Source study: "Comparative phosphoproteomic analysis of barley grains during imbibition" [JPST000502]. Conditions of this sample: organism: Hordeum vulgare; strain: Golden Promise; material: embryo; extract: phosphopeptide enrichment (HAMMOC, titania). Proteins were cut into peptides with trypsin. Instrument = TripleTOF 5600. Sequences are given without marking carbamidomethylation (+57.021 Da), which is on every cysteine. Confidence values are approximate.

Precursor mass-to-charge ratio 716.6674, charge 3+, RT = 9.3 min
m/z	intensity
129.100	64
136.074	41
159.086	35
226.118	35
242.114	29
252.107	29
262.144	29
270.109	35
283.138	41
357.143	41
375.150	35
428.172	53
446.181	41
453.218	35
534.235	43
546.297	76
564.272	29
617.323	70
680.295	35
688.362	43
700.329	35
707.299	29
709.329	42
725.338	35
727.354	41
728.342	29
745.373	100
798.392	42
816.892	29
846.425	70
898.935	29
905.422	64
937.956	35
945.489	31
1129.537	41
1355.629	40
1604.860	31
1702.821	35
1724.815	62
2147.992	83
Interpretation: ASDTAAYIKDS[Phospho]VTGAAGGAVDK
Estimated confidence: 0.95
Could also be: none
Modifications: phosphorylation on S11
Calculated monoisotopic mass: 2146.9784 Da
Mass error: +0.9 ppm
Backbone bonds with an ion: 12 of 21
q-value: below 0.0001
Residues the ladder does not order: A1-D3, A6-Y7, K9-S11, G17-V20, D21-K22
Fragment ions: 136.074 = imm Y; 262.144 = y2; 357.143 = b4-H2O; 375.150 = b4; 428.172 = b5-H2O; 446.181 = b5; 546.297 = y6; 617.323 = y7; 680.295 = b7; 688.362 = y8; 745.373 = y9; 846.425 = y10; 937.956 = y19²⁺; 945.489 = y11; 1129.537 = y13-H3PO4; 1355.629 = y14; 1604.860 = y17-H3PO4; 1702.821 = y17; 2147.992 = precursor